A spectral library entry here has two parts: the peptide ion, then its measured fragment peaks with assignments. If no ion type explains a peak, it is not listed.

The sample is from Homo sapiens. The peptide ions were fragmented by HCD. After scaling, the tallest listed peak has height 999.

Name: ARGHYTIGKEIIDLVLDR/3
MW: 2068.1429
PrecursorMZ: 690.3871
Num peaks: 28
102.055 146 immonium E
110.071 322 immonium H
136.076 394 immonium Y
175.119 624 y_1
186.123 481 int(GK)
334.667 215 b_6-H2O++
343.671 320 b_6++
403.230 144 y_3
422.224 144 b_4
428.725 117 b_8++
492.770 342 b_9++
502.298 233 y_4
548.288 576 b_10-H2O++
557.292 999 b_10++
585.288 190 b_5
613.835 430 b_11++
615.382 564 y_5
670.380 146 b_12++
686.334 248 b_6
730.408 855 y_6
771.426 188 a_7
799.419 414 b_7
843.491 899 y_7
856.442 376 b_8
956.579 527 y_8
984.542 143 b_9
1085.617 474 y_9
1270.734 136 y_11
Est. probability: 0.99

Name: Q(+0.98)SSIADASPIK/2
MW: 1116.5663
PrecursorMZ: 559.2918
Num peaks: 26
129.103 31 y_1-H2O
130.087 28 y_1-NH3
147.113 102 y_1
173.129 155 int(SI-CO)
183.150 39 int(PI-CO)
189.088 78 a_2
199.072 95 b_2-H2O
201.124 44 int(SI)
211.145 30 int(PI)
217.082 59 b_2
260.199 14 y_2
286.104 133 b_3-H2O
304.114 57 b_3
357.250 312 y_3
371.194 241 int(IADA)
399.188 135 b_4-H2O
444.283 120 y_4
470.228 37 b_5-H2O
497.310 37 y_5-H2O
515.321 289 y_5
630.347 431 y_6
683.374 27 y_7-H2O
701.384 999 y_7
814.470 116 y_8
901.503 171 y_9
988.543 30 y_10
Est. probability: 0.99